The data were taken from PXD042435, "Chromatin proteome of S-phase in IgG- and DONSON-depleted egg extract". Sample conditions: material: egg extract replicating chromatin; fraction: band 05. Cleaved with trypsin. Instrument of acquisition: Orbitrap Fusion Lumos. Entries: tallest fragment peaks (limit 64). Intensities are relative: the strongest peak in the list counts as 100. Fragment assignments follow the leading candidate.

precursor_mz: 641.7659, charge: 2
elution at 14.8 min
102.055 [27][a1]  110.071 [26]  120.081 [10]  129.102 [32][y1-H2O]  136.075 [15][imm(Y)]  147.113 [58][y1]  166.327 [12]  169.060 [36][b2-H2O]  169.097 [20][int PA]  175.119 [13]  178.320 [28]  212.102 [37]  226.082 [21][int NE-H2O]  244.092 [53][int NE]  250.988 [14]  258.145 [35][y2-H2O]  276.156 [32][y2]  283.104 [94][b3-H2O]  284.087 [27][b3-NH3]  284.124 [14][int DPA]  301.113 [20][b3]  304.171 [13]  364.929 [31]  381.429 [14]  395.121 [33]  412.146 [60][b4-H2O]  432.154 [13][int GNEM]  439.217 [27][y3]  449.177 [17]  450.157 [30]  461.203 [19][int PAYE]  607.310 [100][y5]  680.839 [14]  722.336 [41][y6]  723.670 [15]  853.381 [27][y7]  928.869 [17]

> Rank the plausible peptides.
- EGNEMDPAYEK [very strong]

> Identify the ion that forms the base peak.
The m/z 607.310 peak is y5, meaning the last 5 residues (PAYEK), charge 1+.

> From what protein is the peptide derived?
ISWI protein (smarca5.S, Q6DFM0), residues 65 to 75 (shared; other genes: 2).

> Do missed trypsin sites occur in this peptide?
No, none.